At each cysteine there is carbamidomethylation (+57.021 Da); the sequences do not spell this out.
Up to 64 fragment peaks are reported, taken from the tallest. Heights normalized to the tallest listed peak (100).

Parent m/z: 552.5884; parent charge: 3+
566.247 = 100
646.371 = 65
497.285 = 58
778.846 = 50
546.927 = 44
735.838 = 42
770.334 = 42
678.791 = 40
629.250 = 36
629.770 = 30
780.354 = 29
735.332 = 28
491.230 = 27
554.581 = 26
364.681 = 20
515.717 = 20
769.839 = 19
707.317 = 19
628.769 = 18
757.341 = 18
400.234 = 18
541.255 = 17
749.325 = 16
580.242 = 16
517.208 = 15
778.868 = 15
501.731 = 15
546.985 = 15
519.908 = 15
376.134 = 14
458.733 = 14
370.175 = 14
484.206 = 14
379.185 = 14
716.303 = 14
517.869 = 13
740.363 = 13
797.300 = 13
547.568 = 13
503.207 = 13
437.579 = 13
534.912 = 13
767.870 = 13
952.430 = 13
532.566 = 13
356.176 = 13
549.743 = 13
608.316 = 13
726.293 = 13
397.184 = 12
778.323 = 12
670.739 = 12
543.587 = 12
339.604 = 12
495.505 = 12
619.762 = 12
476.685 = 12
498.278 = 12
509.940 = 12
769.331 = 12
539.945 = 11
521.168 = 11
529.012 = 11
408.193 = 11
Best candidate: VSLVYGQMNEPPGAR and a calcium ion in place of two protons (+37.947 Da), position not fixed by the fragments
Assignment confidence: high
Other contenders: none
Explained peaks: y4 400.23 | y5 497.29 | y11²⁺ 629.25 | y12²⁺ 678.79 | y13²⁺ 735.33 | y13²⁺ 13C 735.84 | y14-H2O²⁺ 769.84 | y14-NH3²⁺ 770.33 | y7 778.32 | y14²⁺ 778.85

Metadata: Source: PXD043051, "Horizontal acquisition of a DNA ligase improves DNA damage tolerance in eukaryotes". Biological source: Adineta vaga. The sample: material: whole animal soluble protein extract. Digestion enzyme: trypsin. Measurements were performed with timsTOF Pro as the instrument.